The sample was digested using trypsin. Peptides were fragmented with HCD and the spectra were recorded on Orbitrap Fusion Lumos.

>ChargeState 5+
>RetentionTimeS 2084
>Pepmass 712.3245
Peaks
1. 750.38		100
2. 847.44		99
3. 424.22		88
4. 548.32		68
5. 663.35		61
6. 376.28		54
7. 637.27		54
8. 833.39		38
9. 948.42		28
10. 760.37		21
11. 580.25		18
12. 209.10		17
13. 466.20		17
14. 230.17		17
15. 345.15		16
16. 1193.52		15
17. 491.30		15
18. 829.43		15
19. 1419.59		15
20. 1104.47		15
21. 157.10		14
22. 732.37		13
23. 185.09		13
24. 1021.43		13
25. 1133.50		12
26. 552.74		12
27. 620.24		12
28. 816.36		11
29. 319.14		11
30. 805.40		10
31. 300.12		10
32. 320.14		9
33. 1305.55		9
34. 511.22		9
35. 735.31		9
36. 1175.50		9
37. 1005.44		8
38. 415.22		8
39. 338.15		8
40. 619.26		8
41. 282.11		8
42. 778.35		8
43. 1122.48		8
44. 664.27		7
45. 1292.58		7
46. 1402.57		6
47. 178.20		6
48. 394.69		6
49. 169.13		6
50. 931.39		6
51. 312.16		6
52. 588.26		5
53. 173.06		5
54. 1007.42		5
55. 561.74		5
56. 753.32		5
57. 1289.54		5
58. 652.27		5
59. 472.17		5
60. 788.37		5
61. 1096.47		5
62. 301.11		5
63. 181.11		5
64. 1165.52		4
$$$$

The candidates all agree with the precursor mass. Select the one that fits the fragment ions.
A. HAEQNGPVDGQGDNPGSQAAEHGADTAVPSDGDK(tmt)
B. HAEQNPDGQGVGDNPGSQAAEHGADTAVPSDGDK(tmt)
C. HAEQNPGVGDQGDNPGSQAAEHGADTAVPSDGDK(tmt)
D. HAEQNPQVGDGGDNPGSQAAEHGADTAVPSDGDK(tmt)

Best fit: A
b and y ions matched: 19 for A, 14 for B, 16 for C and 14 for D.

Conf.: almost certain, 99%
Ions assigned: {"int. PS-CO": 157.10, "int. DG": 173.06, "a2": 181.11, "int. PS": 185.09, "b2": 209.10, "intact tag": 230.17, "int. PSD-H2O": 282.11, "int. PSD": 300.12, "int. DGQ": 301.11, "int. PVD": 312.16, "b6^2+": 319.14, "b3-H2O": 320.14, "b3": 338.15, "y1": 376.28, "y6-H2O^2+": 415.22, "y6^2+": 424.22, "b4": 466.20, "int. PSDGD": 472.17, "y2": 491.30, "y3": 548.32, "b5": 580.25, "b6-H2O": 619.26, "b6-NH3": 620.24, "b6": 637.27, "y4": 663.35, "y5-H2O": 732.37, "y5": 750.38, "a8": 805.40, "b8-NH3": 816.36, "y6-H2O": 829.43, "b8": 833.39, "y6": 847.44, "b9-NH3": 931.39, "b9": 948.42, "b10": 1005.44, "b21-H2O^2+": 1021.43, "b11": 1133.50, "b13": 1305.55, "b14-NH3": 1402.57, "b14": 1419.59}